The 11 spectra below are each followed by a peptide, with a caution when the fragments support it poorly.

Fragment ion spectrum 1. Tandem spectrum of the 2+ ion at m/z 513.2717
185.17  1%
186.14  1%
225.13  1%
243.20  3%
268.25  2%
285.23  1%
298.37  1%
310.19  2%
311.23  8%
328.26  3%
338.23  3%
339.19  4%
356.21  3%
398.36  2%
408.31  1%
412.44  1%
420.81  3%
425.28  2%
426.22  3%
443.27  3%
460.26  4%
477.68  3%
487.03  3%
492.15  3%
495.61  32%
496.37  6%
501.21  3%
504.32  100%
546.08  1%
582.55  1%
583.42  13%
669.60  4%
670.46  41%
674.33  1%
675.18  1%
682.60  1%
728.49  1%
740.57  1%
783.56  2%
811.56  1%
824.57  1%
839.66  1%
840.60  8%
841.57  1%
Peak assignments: y1 = 185.17, b3 = 243.20, a4 = 328.26, b4-H2O = 338.23, b4-NH3 = 339.19, b4 = 356.21, y8++ = 420.81, b5-NH3 = 426.22, b5 = 443.27, parent-H2O++ = 504.32, y5 = 583.42, y6 = 670.46, y7 = 783.56, y8 = 840.60
Best match: ANGLSGNNIR[+10.0083]
Posterior probability: 0.99
PTMs: a heavy SILAC label on R10 | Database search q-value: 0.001

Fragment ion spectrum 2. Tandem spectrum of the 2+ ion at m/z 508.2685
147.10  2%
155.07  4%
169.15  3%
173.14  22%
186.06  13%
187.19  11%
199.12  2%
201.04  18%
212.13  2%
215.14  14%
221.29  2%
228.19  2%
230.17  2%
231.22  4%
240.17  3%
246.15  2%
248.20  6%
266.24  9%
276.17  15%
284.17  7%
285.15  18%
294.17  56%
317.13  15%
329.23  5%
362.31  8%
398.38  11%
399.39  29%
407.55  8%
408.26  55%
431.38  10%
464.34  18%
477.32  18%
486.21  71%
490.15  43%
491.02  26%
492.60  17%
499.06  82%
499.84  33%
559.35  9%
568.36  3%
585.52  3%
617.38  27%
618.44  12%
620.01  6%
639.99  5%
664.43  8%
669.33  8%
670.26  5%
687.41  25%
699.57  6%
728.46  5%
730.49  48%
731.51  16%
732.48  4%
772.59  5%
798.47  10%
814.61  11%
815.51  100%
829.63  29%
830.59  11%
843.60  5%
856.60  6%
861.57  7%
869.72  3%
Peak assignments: y1 = 155.07, a2 = 173.14, b2 = 201.04, y2-H2O = 266.24, y2 = 284.17, b3 = 329.23, y6++ = 408.26, y3 = 431.38, parent-H2O++ = 499.06, y4 = 559.35, b5-NH3 = 568.36, b5 = 585.52, y5-H2O = 669.33, y5 = 687.41, y6-NH3 = 798.47, y6 = 815.51, b7 = 861.57
Best match: TVQQQFEK[+8.0142]
Posterior probability: 0.99
PTMs: a heavy SILAC label on K8 | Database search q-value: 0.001

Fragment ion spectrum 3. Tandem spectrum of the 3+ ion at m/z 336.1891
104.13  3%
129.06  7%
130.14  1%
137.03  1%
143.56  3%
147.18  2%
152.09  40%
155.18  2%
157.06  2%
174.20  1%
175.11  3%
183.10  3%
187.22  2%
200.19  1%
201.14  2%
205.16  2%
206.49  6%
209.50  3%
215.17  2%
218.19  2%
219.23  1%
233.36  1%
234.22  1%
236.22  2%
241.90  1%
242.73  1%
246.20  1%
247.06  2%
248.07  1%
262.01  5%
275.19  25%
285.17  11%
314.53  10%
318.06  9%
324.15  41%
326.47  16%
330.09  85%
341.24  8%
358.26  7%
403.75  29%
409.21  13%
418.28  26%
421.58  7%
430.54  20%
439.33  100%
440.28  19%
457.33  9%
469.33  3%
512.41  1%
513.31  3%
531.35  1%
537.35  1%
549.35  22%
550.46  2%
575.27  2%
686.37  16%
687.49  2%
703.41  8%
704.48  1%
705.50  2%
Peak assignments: imm. M = 104.13, y1-H2O = 129.06, y2++ = 152.09, b2-NH3 = 183.10, y4++ = 275.19, y2-H2O = 285.17, parent-H2O+++ = 330.09, b4-NH3 = 341.24, b4 = 358.26, y7++ = 403.75, y3 = 418.28, b8++ or y8-H2O++ = 430.54, y8++ = 439.33, b5 = 457.33, y4 = 549.35, y4 isotope = 550.46, b7-NH3 = 686.37, b7-NH3 isotope = 687.49, b7 = 703.41, b7 isotope = 704.48
Best match: KATGVMDRK via the M+1 peak
Posterior probability: 0.99
PTMs: none

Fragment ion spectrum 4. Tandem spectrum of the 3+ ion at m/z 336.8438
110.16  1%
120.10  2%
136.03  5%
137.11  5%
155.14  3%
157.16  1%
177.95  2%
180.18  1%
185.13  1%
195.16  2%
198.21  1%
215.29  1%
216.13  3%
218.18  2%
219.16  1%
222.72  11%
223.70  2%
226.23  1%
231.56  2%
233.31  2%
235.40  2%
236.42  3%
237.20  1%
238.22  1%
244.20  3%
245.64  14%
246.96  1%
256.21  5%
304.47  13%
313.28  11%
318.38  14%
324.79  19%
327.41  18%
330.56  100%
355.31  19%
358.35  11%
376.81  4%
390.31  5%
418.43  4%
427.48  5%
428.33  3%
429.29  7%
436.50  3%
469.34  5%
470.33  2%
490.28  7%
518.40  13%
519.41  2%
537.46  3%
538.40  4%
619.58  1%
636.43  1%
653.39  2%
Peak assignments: y1 = 155.14, parent-H2O+++ = 330.56, y3 = 355.31
Best match: K[+8.0142]SDSIDEAK[+8.0142]
Posterior probability: 0.95
PTMs: a heavy SILAC label on K1 and a heavy SILAC label on K9 | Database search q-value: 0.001

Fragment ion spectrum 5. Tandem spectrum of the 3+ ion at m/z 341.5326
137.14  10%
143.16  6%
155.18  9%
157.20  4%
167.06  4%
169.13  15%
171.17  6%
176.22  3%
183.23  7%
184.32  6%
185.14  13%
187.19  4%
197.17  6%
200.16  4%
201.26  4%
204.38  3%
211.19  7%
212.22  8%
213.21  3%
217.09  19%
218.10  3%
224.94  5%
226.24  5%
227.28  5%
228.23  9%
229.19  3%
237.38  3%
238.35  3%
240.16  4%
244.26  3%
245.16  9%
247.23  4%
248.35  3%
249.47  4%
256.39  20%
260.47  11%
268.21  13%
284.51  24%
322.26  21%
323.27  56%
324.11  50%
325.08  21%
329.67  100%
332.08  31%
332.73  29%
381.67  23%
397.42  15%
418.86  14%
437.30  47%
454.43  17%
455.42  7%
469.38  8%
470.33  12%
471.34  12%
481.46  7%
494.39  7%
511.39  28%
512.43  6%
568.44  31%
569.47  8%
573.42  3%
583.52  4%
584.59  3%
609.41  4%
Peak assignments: none
Best match: not identified

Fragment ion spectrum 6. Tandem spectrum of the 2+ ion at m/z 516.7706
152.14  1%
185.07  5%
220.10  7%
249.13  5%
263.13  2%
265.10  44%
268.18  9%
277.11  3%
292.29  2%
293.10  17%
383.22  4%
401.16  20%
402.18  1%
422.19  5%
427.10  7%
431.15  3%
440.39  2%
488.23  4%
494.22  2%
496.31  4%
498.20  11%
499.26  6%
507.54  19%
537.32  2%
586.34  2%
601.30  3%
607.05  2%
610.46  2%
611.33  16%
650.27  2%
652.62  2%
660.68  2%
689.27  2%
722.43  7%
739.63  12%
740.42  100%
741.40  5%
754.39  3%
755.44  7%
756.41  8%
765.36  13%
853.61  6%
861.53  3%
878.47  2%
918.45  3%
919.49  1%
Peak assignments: a2 = 249.13, y2 = 268.18, b2 = 277.11, y6 = 756.41, b6 = 765.36, b7 = 878.47
Best match: YITEEEIK[+8.0142]
Posterior probability: 0.30
Close rivals: another sequence or form (prob. 0.70)

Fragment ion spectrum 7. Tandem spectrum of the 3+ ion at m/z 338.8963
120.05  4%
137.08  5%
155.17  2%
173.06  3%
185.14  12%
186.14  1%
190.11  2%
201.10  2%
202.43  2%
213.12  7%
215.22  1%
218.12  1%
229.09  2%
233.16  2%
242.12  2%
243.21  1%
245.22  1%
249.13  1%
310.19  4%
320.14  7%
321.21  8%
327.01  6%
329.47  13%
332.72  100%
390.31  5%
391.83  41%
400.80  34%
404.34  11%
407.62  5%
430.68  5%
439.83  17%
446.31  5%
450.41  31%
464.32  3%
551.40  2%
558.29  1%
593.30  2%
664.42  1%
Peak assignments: imm. F = 120.05, y5++ = 332.72, y6++ = 390.31, y3 = 404.34, y7++ = 439.83, b4-H2O = 446.31, b4 = 464.32, b5-H2O = 593.30
Best match: K[+8.0142]VDLFLK[+8.0142]K[+8.0142]
Posterior probability: 0.99
PTMs: a heavy SILAC label on K1, a heavy SILAC label on K7 and a heavy SILAC label on K8 | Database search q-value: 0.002

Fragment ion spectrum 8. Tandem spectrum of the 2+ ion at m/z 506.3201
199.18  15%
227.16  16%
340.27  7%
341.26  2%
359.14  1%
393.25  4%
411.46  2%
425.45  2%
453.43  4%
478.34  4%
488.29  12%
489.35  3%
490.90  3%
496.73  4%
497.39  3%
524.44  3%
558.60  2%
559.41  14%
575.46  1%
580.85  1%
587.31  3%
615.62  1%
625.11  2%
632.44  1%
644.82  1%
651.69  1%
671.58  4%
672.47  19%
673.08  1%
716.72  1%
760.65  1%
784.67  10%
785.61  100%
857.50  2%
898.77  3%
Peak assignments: a2 = 199.18, b2 = 227.16, b3 = 340.27, y7++ = 393.25, b4 = 453.43, y4 = 488.29, y4 isotope = 489.35, parent-H2O++ = 497.39, b5 = 524.44, y5 = 559.41, b6 = 671.58, y6 = 672.47, y7 = 785.61, b8 = 857.50, y8 = 898.77
Best match: IILLAFGEK[+8.0142]
Posterior probability: 0.99
PTMs: a heavy SILAC label on K9 | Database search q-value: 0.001

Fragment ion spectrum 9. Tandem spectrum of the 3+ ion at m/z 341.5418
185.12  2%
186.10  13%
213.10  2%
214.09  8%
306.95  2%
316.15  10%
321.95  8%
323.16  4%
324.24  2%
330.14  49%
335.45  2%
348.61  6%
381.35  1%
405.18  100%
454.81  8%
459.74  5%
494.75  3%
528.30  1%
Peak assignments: a2 = 186.10, b2 = 214.09, y5++ = 348.61, y6++ = 405.18, y7++ = 454.81
Best match: NVLLDR[+10.0083]FK[+8.0142]
Posterior probability: 0.65
Close rivals: another sequence or form (prob. 0.35)

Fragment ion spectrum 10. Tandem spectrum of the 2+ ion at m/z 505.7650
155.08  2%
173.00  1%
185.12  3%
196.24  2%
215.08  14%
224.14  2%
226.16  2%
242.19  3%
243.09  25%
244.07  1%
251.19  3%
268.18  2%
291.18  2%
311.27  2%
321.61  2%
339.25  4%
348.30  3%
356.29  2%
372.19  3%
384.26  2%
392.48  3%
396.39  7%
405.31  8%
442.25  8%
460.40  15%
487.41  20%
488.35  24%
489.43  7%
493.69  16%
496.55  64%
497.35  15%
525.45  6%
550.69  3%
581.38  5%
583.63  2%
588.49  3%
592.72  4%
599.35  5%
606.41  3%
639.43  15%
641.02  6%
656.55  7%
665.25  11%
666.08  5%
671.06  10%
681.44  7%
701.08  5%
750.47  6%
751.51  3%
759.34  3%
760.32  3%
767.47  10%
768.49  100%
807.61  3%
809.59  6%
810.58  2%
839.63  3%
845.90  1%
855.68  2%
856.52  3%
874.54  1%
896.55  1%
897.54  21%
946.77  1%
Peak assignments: a2 = 215.08, b2 = 243.09, y3 = 339.25, b3 = 372.19, parent-H2O++ = 496.55, y6 = 639.43, y7-H2O = 750.47, b7-H2O = 767.47, y7 = 768.49, b8 = 856.52, y8 = 897.54
Best match: IEENGELAK[+8.0142]
Posterior probability: 0.99
PTMs: a heavy SILAC label on K9 | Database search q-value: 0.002

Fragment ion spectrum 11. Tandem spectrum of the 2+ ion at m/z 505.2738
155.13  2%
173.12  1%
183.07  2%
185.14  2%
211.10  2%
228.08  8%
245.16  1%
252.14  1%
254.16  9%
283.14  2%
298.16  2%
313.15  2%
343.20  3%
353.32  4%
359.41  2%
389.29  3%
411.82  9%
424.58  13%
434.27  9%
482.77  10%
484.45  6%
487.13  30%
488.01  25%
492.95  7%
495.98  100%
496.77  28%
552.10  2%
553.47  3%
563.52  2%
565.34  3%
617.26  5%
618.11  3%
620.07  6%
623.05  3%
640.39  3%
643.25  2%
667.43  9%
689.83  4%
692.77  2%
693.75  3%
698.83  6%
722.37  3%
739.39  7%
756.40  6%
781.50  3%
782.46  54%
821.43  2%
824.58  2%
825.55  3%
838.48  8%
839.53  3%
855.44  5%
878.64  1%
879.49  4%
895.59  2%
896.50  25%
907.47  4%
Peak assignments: y1 = 155.13, b2-NH3 = 211.10, b2 = 228.08, y2 = 254.16, b3 = 343.20, y3 = 353.32, parent-H2O++ = 495.98, y5 = 553.47, b6-NH3 = 640.39, y6 = 667.43, b7-NH3 = 739.39, b7 = 756.40, y7 = 782.46, b8-NH3 = 838.48, b8-NH3 isotope = 839.53, b8 = 855.44, y8-NH3 = 879.49, y8 = 896.50
Best match: INDNEAVVK[+8.0142]
Posterior probability: 0.99
PTMs: a heavy SILAC label on K9 | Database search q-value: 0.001

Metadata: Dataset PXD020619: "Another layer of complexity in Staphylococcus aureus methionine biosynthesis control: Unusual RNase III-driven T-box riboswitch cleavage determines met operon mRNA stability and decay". The biological material was derived from Staphylococcus aureus subsp. aureus str. Newman. The sample: strain: Newman; material: cells; medium: chemically defined medium without methionine; treatment: methionine addition after methionine deprivation; dose: 10 mM methionine. For digestion, trypsin was used. Fragments were measured at unit resolution, so match them within 0.5 m/z.